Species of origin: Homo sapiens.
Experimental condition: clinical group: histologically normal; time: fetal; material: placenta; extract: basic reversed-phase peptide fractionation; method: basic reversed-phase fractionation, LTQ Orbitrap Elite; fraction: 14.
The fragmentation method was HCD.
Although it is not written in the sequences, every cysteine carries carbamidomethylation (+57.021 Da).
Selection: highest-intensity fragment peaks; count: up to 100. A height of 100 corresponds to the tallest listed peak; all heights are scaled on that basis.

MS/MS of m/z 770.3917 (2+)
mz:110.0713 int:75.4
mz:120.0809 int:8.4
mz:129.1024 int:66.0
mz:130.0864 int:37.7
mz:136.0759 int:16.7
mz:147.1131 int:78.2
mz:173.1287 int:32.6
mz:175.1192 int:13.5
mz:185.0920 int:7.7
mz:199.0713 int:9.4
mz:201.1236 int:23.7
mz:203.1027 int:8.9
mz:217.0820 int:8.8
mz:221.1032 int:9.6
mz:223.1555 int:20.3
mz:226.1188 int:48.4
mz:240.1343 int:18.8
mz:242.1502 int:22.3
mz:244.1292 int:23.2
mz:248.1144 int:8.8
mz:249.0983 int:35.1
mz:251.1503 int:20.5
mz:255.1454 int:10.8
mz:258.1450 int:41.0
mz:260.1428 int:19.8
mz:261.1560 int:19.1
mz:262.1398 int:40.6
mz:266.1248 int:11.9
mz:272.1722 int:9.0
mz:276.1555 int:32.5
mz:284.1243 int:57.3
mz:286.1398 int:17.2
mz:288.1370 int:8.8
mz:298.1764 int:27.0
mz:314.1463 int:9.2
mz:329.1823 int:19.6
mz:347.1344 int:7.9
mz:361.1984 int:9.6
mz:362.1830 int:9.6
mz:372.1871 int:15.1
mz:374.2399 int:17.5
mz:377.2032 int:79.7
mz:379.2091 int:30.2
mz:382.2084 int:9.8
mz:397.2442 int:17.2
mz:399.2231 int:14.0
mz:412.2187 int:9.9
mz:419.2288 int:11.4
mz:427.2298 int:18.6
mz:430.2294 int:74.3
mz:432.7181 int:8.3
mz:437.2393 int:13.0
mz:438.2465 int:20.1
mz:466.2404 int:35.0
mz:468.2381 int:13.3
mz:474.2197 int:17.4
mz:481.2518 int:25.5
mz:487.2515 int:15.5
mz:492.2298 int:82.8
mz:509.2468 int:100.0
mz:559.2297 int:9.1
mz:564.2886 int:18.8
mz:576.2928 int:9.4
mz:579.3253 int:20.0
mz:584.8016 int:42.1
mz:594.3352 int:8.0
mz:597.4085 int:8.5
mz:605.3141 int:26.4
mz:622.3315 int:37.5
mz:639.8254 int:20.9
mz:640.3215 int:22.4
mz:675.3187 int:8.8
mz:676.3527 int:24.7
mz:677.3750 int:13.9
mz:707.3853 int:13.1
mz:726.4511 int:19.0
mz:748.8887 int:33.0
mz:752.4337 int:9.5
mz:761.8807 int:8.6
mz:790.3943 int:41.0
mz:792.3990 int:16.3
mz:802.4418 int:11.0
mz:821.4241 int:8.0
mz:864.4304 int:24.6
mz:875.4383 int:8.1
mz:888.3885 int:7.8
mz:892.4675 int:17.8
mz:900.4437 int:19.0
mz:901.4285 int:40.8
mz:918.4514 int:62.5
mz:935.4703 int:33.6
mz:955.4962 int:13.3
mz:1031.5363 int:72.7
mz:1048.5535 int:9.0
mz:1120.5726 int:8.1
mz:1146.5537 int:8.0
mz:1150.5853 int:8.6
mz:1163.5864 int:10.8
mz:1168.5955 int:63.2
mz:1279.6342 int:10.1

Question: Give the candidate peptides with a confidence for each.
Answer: (carb)-SIQHIQNAIDTEK, probability 99%

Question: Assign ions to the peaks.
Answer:
110.0713 → Imm-H
129.1024 → y1-H2O
130.0864 → y1-NH3
147.1131 → y1
199.0713 → int DT-H2O
217.0820 → int DT
223.1555 → int HI-CO
226.1188 → b2-H2O
242.1502 → int IQ
244.1292 → b2
251.1503 → int HI
258.1450 → y2-H2O
266.1248 → int QH
276.1555 → y2
314.1463 → int QNA
372.1871 → b3
377.2032 → y3
379.2091 → int IQH
427.2298 → int IQNA
432.7181 → b7^2+
468.2381 → b8^2+
474.2197 → y4-H2O
481.2518 → a4
492.2298 → y4
509.2468 → b4
576.2928 → y10-NH3^2+
584.8016 → y10^2+
594.3352 → a5
605.3141 → y5
622.3315 → b5
639.8254 → y11-H2O^2+
640.3215 → y11-NH3^2+
676.3527 → y6
761.8807 → p-NH3^2+
790.3943 → y7
864.4304 → b7
900.4437 → y8-H2O
901.4285 → y8-NH3
918.4514 → y8
935.4703 → b8
1031.5363 → y9
1048.5535 → b9
1146.5537 → b10-NH3
1150.5853 → y10-H2O
1163.5864 → b10
1168.5955 → y10
1279.6342 → y11-NH3

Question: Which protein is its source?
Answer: ATP synthase peripheral stalk subunit b, mitochondrial (ATP5PB, P24539), residues 142 to 154.

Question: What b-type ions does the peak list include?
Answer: b2, b3, b4, b5, b7, b8, b9 and b10.